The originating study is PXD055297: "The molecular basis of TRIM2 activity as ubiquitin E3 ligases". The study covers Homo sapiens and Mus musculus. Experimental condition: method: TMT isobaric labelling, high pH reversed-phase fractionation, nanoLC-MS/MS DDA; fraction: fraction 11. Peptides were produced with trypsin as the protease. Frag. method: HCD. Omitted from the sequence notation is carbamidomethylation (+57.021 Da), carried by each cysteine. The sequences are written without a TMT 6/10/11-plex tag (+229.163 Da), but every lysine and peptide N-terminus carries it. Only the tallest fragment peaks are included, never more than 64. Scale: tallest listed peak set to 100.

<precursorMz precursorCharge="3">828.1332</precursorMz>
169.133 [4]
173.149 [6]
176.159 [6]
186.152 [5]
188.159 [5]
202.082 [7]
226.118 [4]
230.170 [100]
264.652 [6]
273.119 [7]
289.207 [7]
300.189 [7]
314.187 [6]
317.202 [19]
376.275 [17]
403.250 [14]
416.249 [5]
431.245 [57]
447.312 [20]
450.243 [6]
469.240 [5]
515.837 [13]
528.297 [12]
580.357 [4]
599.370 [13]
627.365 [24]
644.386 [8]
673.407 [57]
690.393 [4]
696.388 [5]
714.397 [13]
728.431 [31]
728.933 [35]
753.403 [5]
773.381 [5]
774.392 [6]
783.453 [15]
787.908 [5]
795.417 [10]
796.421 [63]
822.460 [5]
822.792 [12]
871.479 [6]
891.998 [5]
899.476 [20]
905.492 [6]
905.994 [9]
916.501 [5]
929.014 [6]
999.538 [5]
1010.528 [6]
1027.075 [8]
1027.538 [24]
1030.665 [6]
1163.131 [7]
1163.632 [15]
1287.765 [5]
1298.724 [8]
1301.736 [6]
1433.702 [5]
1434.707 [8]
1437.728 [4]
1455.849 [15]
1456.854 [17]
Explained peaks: 376.275 = y1 +K; 447.312 = y2 +A; 673.407 = y4 +PE; 1030.665 = y5 +K; 515.837 = y5(2+); 580.357 = y6(2+) +E; 1287.765 = y8 +GA; 644.386 = y8(2+); 1455.849 = y10 +PA; 728.431 = y10(2+); 317.202 = b1 +S; 431.245 = b2 +N; 528.297 = b3 +P; 627.365 = b4 +V; 714.397 = b5 +S; 899.476 = b7 +NA; 1027.538 = b8 +Q; 905.492 = b14(2+); 783.453 = y11-18(2+); 696.388 = b5-18; 1434.707 = b13-18; 289.207 = a1; 403.250 = a2; 599.370 = a4; 871.479 = a7; 999.538 = a8; 822.460 = precursor-17(3+); 202.082 = internal SN; 226.118 = internal QP; 273.119 = internal SNA; 469.240 = internal PVSNA; 230.170 = tag ion; 728.933 = y10(2+)+i; 822.792 = precursor-17(3+)+i; 905.994 = b14(2+)+i; 1456.854 = y10+i
Top candidate: SNPVSNAQPAGAEKPEAK (confident)
Modified residues: only the fixed ones
Molecular formula: C99[13C]12H183N26[15N]3O34
Calculated mass: 2481.3796 Da
Precursor error: -0.7 ppm
Cleavages seen: 13 of 17
From protein: Bifunctional glutamate/proline--tRNA ligase (Eprs1, Q8CGC7)
Location: 885-902
Precursor neutral mass: 2481.378 Da
Order not fixed by the main ion series: N6-A7, P9-A10, G11-A12, P15-E16